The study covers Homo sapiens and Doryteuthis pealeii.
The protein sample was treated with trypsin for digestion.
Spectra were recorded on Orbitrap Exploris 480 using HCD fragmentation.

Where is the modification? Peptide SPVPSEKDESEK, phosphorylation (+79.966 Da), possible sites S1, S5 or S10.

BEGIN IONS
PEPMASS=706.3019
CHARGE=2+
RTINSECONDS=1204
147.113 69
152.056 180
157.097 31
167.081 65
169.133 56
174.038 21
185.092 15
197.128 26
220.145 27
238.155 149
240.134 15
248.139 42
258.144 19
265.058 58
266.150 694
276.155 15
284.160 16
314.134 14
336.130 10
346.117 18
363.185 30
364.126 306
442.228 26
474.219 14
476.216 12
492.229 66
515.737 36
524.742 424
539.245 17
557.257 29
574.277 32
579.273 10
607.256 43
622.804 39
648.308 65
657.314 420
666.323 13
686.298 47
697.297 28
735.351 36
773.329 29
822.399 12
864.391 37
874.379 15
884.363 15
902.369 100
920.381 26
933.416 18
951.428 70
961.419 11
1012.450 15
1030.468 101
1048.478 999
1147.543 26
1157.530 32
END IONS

ion(s): b3+ at 364.126, y9++ at 524.742 and y9+ at 1048.478 | fits: S1 | does not fit: S5. b3+ at 364.126, y9++ at 524.742 and y9+ at 1048.478 will fit S1 but will not fit S10. It sits on S1: S(+79.97)PVPSEKDESEK.

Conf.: almost certain, 99%
Peak assignments: y1+ = 147.113, int. PS-CO = 157.097, b2-H3PO4+ = 167.081, int. PV-CO = 169.133, int. PS = 185.092, int. PV = 197.128, y2-H2O+ = 258.144, b2+ = 265.058, b3-H3PO4+ = 266.150, y2+ = 276.155, int. VPS = 284.160, int. PSE = 314.134, a3+ = 336.130, b3-H2O+ = 346.117, y3+ = 363.185, b3+ = 364.126, int. PSEK = 442.228, y4-H2O+ = 474.219, y8++ = 476.216, y4+ = 492.229, y9-H2O++ = 515.737, y9++ = 524.742, int. PSEKD = 557.257, y10++ = 574.277, b6-H3PO4+ = 579.273, y5+ = 607.256, y11++ = 622.804, prec-H3PO4++ = 657.314, int. PSEKDE = 686.298, prec-H2O++ = 697.297, y6+ = 735.351, b8-H3PO4+ = 822.399, y7+ = 864.391, b8-H2O+ = 902.369, b8+ = 920.381, y8-H2O+ = 933.416, y8+ = 951.428, y9-H2O+ = 1030.468, y9+ = 1048.478, y10+ = 1147.543